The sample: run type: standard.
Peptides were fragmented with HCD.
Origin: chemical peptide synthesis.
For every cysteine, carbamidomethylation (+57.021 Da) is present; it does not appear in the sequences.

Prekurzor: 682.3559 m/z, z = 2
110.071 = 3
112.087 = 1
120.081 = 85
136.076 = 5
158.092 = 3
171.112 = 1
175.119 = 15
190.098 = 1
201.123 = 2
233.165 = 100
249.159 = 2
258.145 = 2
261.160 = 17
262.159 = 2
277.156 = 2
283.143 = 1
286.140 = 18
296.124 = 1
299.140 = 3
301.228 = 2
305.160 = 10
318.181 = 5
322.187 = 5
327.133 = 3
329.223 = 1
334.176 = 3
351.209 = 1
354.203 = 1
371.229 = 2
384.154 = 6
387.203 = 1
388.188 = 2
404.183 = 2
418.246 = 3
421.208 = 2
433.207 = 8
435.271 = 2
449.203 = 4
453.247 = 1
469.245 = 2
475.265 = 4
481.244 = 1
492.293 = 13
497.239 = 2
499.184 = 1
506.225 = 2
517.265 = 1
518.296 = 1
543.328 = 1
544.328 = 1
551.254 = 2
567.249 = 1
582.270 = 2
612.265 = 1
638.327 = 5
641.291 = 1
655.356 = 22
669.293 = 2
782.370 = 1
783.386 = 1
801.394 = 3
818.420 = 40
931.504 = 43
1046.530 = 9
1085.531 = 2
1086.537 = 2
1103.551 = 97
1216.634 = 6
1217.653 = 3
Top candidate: FIGDIYYGLFR
How sure: 99%
Elemental formula: C68H94N14O16; Calculated mass: 1362.6972 Da; Precursor mass error: +0.0 ppm; Backbone bonds with an ion: 10 of 10; Measured neutral mass: 1362.697 Da; Order not shown by the fragments: none
Fragment matches: 112.087 -> R-NH3 immonium; 120.081 -> F immonium; 136.076 -> Y immonium; 158.092 -> y1-NH3+; 171.112 -> int(IG); 175.119 -> y1+; 233.165 -> a2+; 249.159 -> int(IY-CO); 261.160 -> b2+; 277.156 -> int(IY); 286.140 -> int(IGD); 299.140 -> int(YY-CO); 305.160 -> y2-NH3+; 318.181 -> b3+; 322.187 -> y2+; 327.133 -> int(YY); 334.176 -> int(YGL); 384.154 -> int(YYG); 418.246 -> y3-NH3+; 433.207 -> b4+; 435.271 -> y3+; 449.203 -> int(GDIY); 475.265 -> y4-NH3+; 481.244 -> int(YGLF); 492.293 -> y4+; 497.239 -> int(IYYG); 638.327 -> y5-NH3+; 655.356 -> y5+; 801.394 -> y6-NH3+; 818.420 -> y6+; 931.504 -> y7+; 1046.530 -> y8+; 1085.531 -> y9-H2O+; 1086.537 -> y9-H2O+ 13C; 1103.551 -> y9+; 1216.634 -> y10+